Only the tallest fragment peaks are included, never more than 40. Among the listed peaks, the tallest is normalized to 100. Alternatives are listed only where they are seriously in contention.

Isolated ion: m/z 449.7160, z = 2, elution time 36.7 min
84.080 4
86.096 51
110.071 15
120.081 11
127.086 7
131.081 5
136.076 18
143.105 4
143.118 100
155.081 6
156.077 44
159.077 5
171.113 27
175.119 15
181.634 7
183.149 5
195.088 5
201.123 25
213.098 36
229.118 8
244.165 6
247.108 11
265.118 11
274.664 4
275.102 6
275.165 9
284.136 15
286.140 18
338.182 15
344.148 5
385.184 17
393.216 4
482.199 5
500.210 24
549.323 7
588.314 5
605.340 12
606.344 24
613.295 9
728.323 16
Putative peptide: GLDIDTAGH
ID confidence: 0.99
Alternatives: n/a
Modified residues: none
Chemical formula: C37H59N11O15
Matched intensity: 68%
Precursor neutral mass: 897.417 Da
Fragment annotation:
84.080 4 ?
86.096 51 imm. L/I
110.071 15 imm. H
120.081 11 ?
127.086 7 ?
131.081 5 ?
136.076 18 ?
143.105 4 ?
143.118 100 a2
155.081 6 ?
156.077 44 y1
159.077 5 ?
171.113 27 b2
175.119 15 ?
181.634 7 ?
183.149 5 ?
195.088 5 y2-H2O
201.123 25 internal LD-CO
213.098 36 y2
229.118 8 internal LD
244.165 6 ?
247.108 11 ?
265.118 11 ?
274.664 4 ?
275.102 6 ?
275.165 9 ?
284.136 15 y3
286.140 18 b3
338.182 15 ?
344.148 5 internal DID
385.184 17 y4
393.216 4 ?
482.199 5 y5-H2O
500.210 24 y5
549.323 7 ?
588.314 5 ?
605.340 12 ?
606.344 24 ?
613.295 9 y6
728.323 16 y7

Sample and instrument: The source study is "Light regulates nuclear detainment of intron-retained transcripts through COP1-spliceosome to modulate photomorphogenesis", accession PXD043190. The sample is from Arabidopsis thaliana. The sample: genotype: DCS2 overexpression (YFP tag); treatment: immunoprecipitation bait DCS2 (YFP tag). Protease used: trypsin. Instrument: Orbitrap Fusion, HCD.